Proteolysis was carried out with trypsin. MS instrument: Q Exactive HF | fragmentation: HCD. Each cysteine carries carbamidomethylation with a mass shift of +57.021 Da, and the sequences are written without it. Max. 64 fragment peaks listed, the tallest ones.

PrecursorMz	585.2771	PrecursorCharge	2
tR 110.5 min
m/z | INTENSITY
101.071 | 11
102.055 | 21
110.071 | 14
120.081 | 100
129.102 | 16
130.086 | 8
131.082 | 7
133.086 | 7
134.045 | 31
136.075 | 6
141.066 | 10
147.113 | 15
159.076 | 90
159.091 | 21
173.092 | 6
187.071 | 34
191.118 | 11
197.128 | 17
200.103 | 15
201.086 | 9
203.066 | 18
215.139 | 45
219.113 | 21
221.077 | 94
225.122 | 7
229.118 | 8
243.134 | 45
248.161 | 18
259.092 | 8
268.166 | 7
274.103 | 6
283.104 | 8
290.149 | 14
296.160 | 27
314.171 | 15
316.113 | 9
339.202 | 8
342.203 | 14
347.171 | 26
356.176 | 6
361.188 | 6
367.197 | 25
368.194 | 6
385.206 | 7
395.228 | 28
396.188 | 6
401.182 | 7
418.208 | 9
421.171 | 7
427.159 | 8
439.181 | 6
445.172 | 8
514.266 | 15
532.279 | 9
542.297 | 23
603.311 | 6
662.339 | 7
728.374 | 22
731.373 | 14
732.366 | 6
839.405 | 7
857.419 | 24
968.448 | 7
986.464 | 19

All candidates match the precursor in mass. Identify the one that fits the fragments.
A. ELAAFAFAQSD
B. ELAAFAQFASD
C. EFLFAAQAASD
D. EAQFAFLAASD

Candidate B. Matched fragment ions of the b and y series: 7 for A, 9 for B, 2 for C and 3 for D.

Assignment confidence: very strong, 99%
Marked peaks:
101.071: imm Q
102.055: a1
120.081: imm F
131.082: internal AS-CO
134.045: y1
141.066: internal AS-H2O
159.076: internal AS
191.118: internal AF-CO
200.103: internal AQ
203.066: y2-H2O
215.139: a2
219.113: internal AF
221.077: y2
225.122: b2-H2O
243.134: b2
274.103: y3-H2O
290.149: internal AAF
296.160: b3-H2O
314.171: b3
347.171: internal FAQ
361.188: internal AAFA
367.197: b4-H2O
385.206: b4
418.208: internal AFAQ
421.171: y4-H2O
439.181: y4
514.266: b5-H2O
532.279: b5
603.311: b6
731.373: b7